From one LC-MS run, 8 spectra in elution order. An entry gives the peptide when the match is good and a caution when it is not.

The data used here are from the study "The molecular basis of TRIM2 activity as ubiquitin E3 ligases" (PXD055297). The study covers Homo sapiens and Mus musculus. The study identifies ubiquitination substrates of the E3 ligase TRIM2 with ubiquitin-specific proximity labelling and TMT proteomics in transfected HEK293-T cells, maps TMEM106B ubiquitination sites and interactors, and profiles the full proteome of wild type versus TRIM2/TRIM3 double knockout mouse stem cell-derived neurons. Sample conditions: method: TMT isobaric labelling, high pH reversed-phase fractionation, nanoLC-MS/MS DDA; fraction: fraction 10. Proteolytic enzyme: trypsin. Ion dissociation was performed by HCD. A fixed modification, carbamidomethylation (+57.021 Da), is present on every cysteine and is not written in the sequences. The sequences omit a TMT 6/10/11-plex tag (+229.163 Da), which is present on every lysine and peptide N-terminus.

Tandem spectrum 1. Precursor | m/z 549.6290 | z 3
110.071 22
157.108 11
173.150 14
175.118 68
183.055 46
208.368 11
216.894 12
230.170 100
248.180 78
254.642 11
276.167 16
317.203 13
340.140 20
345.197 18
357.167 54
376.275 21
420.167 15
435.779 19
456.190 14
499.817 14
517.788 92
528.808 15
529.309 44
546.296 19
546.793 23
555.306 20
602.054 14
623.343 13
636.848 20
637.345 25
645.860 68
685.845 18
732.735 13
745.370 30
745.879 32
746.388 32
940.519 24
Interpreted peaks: none
Peptide call: not identified

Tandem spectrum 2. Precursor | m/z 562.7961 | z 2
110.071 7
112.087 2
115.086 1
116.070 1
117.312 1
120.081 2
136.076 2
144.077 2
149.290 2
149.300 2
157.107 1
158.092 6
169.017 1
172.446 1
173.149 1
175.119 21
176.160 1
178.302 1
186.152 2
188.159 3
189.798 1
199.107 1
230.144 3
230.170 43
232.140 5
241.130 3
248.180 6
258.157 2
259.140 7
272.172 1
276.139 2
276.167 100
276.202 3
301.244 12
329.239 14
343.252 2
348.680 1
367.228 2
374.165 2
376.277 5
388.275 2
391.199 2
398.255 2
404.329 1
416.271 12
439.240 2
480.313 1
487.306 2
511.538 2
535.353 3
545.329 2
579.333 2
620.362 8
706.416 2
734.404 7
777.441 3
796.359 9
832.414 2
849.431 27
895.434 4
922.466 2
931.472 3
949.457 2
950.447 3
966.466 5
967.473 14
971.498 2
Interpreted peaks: 175.119 is y1; 276.167 is y2; 796.359 is y7; 329.239 is b1; 416.271 is b2; 620.362 is b4; 734.404 is b5; 849.431 is b6; 157.107 is y1-H2O; 158.092 is y1-NH3; 258.157 is y2-H2O; 259.140 is y2-NH3; 374.165 is y3-NH3; 545.329 is b3-H2O; 301.244 is a1; 388.275 is a2; 112.087 is Imm-R-NH3; 120.081 is Imm-F; 230.170 is cleaved tag
Peptide call: VSFGNDTR, probability 0.85

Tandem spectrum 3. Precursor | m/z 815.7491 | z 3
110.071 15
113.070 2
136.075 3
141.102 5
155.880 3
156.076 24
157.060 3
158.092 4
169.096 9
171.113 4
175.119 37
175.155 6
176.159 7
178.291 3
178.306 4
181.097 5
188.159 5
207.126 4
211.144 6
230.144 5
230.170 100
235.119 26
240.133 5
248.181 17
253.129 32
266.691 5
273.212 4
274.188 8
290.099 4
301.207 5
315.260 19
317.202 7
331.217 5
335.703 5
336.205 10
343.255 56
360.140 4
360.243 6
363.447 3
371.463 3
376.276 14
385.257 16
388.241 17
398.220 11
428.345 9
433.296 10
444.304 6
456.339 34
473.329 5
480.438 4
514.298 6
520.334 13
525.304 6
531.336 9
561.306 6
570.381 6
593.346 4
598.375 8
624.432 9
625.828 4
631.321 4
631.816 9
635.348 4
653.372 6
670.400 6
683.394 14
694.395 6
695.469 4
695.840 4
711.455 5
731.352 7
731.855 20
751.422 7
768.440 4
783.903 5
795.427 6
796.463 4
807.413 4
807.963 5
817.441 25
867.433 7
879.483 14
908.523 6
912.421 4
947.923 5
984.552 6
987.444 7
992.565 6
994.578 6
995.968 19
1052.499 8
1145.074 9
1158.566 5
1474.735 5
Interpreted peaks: 175.119 is y1; 385.257 is y3; 514.298 is y4; 670.400 is y5; 335.703 is y5++; 631.321 is y12++; 695.840 is y13++; 731.352 is y14++; 343.255 is b1; 456.339 is b2; 624.432 is b4; 695.469 is b5; 984.552 is b8; 158.092 is y1-NH3; 653.372 is y5-NH3; 315.260 is a1; 428.345 is a2; 240.133 is int. PAA; 290.099 is int. SSD; 230.170 is cleaved tag
Peptide call: LLPAASSDAESGTGSSDREPIR, probability 0.99

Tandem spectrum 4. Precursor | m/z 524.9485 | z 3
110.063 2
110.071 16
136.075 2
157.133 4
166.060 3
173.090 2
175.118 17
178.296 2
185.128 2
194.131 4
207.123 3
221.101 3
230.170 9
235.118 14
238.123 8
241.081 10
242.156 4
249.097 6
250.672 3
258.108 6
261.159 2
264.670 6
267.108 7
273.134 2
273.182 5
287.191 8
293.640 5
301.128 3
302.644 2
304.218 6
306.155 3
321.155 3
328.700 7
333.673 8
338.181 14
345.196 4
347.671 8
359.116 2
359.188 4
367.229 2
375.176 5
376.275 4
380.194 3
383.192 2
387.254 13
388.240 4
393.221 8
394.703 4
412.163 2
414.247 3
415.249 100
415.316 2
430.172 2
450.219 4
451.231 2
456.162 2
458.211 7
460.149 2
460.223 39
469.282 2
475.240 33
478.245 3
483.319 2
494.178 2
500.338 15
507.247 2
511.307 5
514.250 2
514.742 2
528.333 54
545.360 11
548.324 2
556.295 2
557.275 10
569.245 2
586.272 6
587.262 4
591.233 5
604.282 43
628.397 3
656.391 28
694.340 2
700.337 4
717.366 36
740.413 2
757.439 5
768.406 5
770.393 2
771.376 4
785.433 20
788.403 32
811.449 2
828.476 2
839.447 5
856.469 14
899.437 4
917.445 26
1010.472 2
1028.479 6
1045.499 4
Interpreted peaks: 175.118 is y1; 338.181 is y2; 475.240 is y3; 238.123 is y3++; 604.282 is y4; 302.644 is y4++; 717.366 is y5; 359.188 is y5++; 788.403 is y6; 394.703 is y6++; 917.445 is y7; 1045.499 is y8; 287.191 is b1; 415.249 is b2; 528.333 is b3; 656.391 is b4; 785.433 is b5; 856.469 is b6; 321.155 is y2-NH3; 458.211 is y3-NH3; 586.272 is y4-H2O; 293.640 is y4-H2O++; 700.337 is y5-NH3; 770.393 is y6-H2O; 771.376 is y6-NH3; 899.437 is y7-H2O; 450.219 is y7-H2O++; 1028.479 is y8-NH3; 514.250 is y8-H2O++; 514.742 is y8-NH3++; 511.307 is b3-NH3; 768.406 is b5-NH3; 839.447 is b6-NH3; 387.254 is a2; 500.338 is a3; 628.397 is a4; 757.439 is a5; 828.476 is a6; 157.133 is int. AI-CO; 185.128 is int. AI; 249.097 is int. EH-H2O; 258.108 is int. QE; 267.108 is int. EH; 273.134 is int. HY-CO; 301.128 is int. HY; 380.194 is int. IEH; 412.163 is int. EHY-H2O; 430.172 is int. EHY; 451.231 is int. AIEH; 110.071 is Imm-H; 136.075 is Imm-Y; 230.170 is cleaved tag
Peptide call: GQLQEAIEHYR, probability 0.99

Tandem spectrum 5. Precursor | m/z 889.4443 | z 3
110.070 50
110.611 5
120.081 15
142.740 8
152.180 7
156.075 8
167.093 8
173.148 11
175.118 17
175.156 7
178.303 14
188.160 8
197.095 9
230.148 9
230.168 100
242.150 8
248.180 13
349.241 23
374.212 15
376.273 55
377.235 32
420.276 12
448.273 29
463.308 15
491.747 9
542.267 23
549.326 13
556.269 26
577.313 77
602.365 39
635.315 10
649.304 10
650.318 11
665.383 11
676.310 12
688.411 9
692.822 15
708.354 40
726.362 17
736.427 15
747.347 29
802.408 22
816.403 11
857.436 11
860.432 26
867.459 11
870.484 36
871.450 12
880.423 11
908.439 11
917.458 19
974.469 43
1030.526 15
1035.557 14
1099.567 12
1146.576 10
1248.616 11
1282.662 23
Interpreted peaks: 376.273 is y1; 602.365 is y3; 870.484 is y6; 1282.662 is y10; 676.310 is b4; 747.347 is b5; 860.432 is b6; 917.458 is b7; 974.469 is b8; 556.269 is b9++; 649.304 is b10++; 692.822 is b11++; 242.150 is int. AIG; 110.070 is Imm-H; 230.168 is cleaved tag
Peptide call: DEAMAIGGHWSPSLDGPNPEK, probability 0.99

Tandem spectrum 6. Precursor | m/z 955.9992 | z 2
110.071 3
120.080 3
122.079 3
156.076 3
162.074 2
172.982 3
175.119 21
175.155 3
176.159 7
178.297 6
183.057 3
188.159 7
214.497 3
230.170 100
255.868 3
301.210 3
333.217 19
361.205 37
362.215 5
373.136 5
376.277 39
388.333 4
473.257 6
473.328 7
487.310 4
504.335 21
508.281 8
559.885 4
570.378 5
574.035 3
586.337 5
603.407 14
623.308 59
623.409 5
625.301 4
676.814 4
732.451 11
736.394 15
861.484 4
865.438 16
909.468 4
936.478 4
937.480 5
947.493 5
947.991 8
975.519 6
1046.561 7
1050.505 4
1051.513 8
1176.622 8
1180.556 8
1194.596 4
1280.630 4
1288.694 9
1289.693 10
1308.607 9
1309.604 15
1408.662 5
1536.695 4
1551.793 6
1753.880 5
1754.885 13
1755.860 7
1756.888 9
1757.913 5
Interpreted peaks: 376.277 is y1; 504.335 is y2; 603.407 is y3; 732.451 is y4; 861.484 is y5; 975.519 is y6; 1046.561 is y7; 1288.694 is y9; 361.205 is b1; 508.281 is b2; 623.308 is b3; 736.394 is b4; 865.438 is b5; 936.478 is b6; 1050.505 is b7; 1308.607 is b9; 487.310 is y2-NH3; 333.217 is a1; 947.493 is parent-NH3++; 373.136 is int. NEE; 120.080 is Imm-F; 230.170 is cleaved tag; 937.480 is b6 isotope; 947.991 is parent-NH3++ isotope; 1289.693 is y9 isotope
Peptide call: MFDLEANEEVQK, probability 0.99

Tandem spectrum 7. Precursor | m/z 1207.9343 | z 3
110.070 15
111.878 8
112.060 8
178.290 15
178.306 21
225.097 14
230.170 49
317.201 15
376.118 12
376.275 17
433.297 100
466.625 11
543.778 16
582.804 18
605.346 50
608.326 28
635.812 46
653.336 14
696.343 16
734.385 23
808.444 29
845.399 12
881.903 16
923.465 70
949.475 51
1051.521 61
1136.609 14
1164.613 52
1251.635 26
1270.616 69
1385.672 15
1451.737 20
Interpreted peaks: 376.275 is y1; 433.297 is y2; 605.346 is y4; 734.385 is y5; 949.475 is y7; 543.778 is y8++; 1270.616 is y10; 635.812 is y10++; 317.201 is b1; 608.326 is b3; 808.444 is b5; 923.465 is b6; 1051.521 is b7; 1164.613 is b8; 1251.635 is b9; 1451.737 is b11; 1136.609 is a8; 225.097 is int. SH; 110.070 is Imm-H; 230.170 is cleaved tag
Peptide call: SYQSLDQLSAEVSLSQASLDPSHSQEGDGK, probability 0.99

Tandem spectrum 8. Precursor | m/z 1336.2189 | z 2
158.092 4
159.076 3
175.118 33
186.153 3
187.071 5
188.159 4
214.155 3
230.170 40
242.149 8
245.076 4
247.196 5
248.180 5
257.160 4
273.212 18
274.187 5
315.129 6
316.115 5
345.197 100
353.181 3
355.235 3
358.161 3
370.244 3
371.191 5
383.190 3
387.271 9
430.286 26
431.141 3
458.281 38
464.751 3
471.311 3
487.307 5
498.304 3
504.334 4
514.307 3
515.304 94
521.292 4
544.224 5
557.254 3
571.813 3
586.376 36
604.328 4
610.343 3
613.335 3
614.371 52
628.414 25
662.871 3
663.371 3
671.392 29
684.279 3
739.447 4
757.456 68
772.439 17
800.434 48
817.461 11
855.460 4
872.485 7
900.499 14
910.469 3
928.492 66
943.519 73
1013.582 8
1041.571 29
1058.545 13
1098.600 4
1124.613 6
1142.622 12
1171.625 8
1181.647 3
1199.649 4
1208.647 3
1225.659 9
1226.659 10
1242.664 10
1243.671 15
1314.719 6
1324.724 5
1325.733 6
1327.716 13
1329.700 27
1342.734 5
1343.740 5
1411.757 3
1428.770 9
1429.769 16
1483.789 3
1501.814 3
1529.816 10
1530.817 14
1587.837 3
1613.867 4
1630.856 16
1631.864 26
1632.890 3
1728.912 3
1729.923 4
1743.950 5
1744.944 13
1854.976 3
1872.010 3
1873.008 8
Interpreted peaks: 175.118 is y1; 274.187 is y2; 387.271 is y3; 628.414 is y5; 757.456 is y6; 872.485 is y7; 943.519 is y8; 1058.545 is y9; 1171.625 is y10; 1242.664 is y11; 1329.700 is y12; 1428.770 is y13; 1529.816 is y14; 1630.856 is y15; 1743.950 is y16; 1872.010 is y17; 345.197 is b1; 458.281 is b2; 515.304 is b3; 614.371 is b4; 671.392 is b5; 800.434 is b6; 928.492 is b7; 1041.571 is b8; 1142.622 is b9; 1243.671 is b10; 1342.734 is b11; 1429.769 is b12; 1728.912 is b15; 158.092 is y1-NH3; 257.160 is y2-NH3; 370.244 is y3-NH3; 498.304 is y4-NH3; 739.447 is y6-H2O; 855.460 is y7-NH3; 1854.976 is y17-NH3; 1124.613 is b9-H2O; 1225.659 is b10-H2O; 1324.724 is b11-H2O; 1411.757 is b12-H2O; 1483.789 is b13-NH3; 430.286 is a2; 487.307 is a3; 586.376 is a4; 772.439 is a6; 900.499 is a7; 1013.582 is a8; 1327.716 is parent-NH3++; 159.076 is int. SA; 187.071 is int. GE; 214.155 is int. QI-CO; 242.149 is int. QI; 245.076 is int. DE; 315.129 is int. GEQ; 316.115 is int. ADE; 353.181 is int. EQI-H2O; 355.235 is int. LQL; 358.161 is int. DEL; 371.191 is int. EQI; 431.141 is int. DADE; 230.170 is cleaved tag; 1226.659 is b10-H2O isotope; 1325.733 is b11-H2O isotope; 1343.740 is b11 isotope; 1530.817 is y14 isotope; 1631.864 is y15 isotope; 1729.923 is b15 isotope
Peptide call: DLGVGEQITTVSAIDADELQLVR, probability 0.99